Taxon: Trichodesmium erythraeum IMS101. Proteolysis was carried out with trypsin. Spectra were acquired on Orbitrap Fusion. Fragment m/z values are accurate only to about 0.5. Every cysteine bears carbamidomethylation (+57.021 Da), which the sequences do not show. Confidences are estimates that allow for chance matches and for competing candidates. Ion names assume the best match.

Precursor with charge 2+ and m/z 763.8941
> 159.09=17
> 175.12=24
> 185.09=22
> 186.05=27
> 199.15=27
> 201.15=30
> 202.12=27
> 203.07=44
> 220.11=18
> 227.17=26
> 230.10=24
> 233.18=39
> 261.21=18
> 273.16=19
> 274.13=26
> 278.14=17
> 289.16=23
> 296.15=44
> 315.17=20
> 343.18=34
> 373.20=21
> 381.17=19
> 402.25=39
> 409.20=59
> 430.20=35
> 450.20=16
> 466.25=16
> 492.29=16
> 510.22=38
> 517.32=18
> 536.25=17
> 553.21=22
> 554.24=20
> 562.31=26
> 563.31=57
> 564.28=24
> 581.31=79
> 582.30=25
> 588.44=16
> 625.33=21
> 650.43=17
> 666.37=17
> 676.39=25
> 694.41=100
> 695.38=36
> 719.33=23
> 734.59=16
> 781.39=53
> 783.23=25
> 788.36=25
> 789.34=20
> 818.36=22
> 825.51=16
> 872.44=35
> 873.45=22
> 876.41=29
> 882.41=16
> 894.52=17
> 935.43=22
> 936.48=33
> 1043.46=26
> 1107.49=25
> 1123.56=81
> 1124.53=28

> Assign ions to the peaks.
y(2)+ = 220.11, b(2)+ = 159.09, b(3)+ = 296.15, b(4)+ = 409.20, b(5)+ = 510.22, b(6)+ = 581.31, b(7)+ = 694.41, b(8)+ = 781.39, b(9)+ = 894.52, b(11)+ = 1123.56, y(2)-NH3+ = 203.07, y(3)-NH3+ = 274.13, b(3)-H2O+ = 278.14, b(5)-H2O+ = 492.29, b(6)-H2O+ = 563.31, b(7)-H2O+ = 676.39, b(9)-H2O+ = 876.41, a(4)+ = 381.17, a(7)+ = 666.37, b(6)-H2O+ 13C = 564.28, b(6)+ 13C = 582.30, b(7)+ 13C = 695.38, b(11)+ 13C = 1124.53

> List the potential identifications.
ASHITALSLNDLANS (near certain)

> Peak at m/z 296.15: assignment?
m/z 296.15 = b(3)+; the first 3 residues (ASH), charge 1+.